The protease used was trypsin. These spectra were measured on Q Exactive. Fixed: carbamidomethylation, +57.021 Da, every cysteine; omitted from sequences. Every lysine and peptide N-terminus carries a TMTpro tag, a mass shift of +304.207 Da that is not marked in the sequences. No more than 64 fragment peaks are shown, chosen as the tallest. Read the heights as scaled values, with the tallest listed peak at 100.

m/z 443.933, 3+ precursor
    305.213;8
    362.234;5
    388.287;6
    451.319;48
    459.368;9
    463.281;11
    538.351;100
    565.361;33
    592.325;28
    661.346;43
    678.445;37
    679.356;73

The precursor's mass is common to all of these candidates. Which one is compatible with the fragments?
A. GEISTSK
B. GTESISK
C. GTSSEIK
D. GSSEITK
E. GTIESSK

Result: B, GTESISK. Matched ions (b and y): 3 for A, 6 for B, 3 for C, 2 for D and 4 for E.

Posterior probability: 98%
What each peak is: 305.213: intact tag, 362.234: b(1), 451.319: y(1), 463.281: b(2), 538.351: y(2), 592.325: b(3), 661.346: b(4)-H2O, 679.356: b(4)